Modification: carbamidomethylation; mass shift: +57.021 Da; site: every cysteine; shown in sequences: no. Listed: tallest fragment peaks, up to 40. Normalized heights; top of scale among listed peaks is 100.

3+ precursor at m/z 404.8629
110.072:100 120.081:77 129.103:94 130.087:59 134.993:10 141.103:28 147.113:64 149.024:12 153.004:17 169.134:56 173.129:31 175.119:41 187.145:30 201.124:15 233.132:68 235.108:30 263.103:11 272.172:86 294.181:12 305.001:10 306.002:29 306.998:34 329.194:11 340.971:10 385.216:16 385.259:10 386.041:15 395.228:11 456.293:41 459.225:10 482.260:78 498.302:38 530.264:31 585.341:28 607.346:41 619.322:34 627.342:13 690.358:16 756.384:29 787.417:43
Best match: M[+15.9949]IDFAHSTFK [99%]
Formula: C55H81N13O16S
Precursor error: +2.0 ppm
From protein: Inositol hexakisphosphate kinase 1 (IP6K1, Q92551)
Residues: 397-406
Species: Homo sapiens
Neutral mass: 1211.567 Da
Explained peaks:
110.072 100 H immonium
120.081 77 F immonium
129.103 94 y1-H2O+
130.087 59 y1-NH3+
134.993 10 ?
141.103 28 ?
147.113 64 y1+
149.024 12 ?
153.004 17 ?
169.134 56 ?
173.129 31 ?
175.119 41 ?
187.145 30 ?
201.124 15 ?
233.132 68 a2+
235.108 30 ?
263.103 11 ?
272.172 86 ?
294.181 12 y2+
305.001 10 ?
306.002 29 ?
306.998 34 ?
329.194 11 ?
340.971 10 ?
385.216 16 ?
385.259 10 ?
386.041 15 ?
395.228 11 y3+
456.293 41 ?
459.225 10 b4-CH4SO+
482.260 78 y4+
498.302 38 ?
530.264 31 b5-CH4SO+
585.341 28 ?
607.346 41 ?
619.322 34 y5+
627.342 13 ?
690.358 16 y6+
756.384 29 ?
787.417 43 ?

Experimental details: Species sampled: Homo sapiens. The digestion used trypsin. Fragmentation was carried out by HCD.